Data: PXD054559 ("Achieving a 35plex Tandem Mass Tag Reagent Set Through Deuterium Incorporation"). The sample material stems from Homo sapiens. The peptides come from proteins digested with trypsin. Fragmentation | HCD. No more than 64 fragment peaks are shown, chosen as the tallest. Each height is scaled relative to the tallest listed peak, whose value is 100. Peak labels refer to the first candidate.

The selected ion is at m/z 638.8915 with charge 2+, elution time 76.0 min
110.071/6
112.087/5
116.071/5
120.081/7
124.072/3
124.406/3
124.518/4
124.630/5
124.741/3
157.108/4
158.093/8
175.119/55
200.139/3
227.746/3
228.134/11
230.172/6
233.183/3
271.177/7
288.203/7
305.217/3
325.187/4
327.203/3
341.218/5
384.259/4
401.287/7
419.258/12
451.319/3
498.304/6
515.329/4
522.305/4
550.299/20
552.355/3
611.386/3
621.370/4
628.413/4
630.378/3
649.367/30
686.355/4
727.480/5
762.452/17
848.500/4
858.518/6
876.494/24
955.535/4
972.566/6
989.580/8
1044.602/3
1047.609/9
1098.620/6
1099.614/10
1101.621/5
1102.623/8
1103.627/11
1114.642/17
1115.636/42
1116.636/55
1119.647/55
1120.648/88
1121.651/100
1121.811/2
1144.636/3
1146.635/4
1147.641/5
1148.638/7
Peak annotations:
- imm R-NH3, 112.087
- y1-H2O, 157.108
- y1-NH3, 158.093
- y1, 175.119
- y2-NH3, 271.177
- y2, 288.203
- tag ion, 305.217
- internal VLN, 327.203
- internal LNL, 341.218
- y3-NH3, 384.259
- y3, 401.287
- b1, 419.258
- y4-NH3, 498.304
- y4, 515.329
- a2, 522.305
- b2, 550.299
- y5-NH3, 611.386
- a3, 621.370
- y5, 628.413
- precursor-NH3++, 630.378
- b3, 649.367
- y6, 727.480
- b4, 762.452
- a5, 848.500
- y7, 858.518
- b5, 876.494
- b6, 989.580
Peptide: (+304.21)-NMVLNLLR - 99%
PTMs: a TMTpro tag on the N-terminus
Molecular formula: C50[13C]7H102N14[15N]2O14S
Theoretical neutral mass: 1275.7658 Da
Matched intensity: 34%
Bonds covered: 7 of 7
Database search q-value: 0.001
Protein match: Exosome RNA helicase MTR4 (MTREX, P42285)
Precursor neutral mass: 1275.768 Da
Specificity: one end was not made by the enzyme
Order not shown by the fragments: none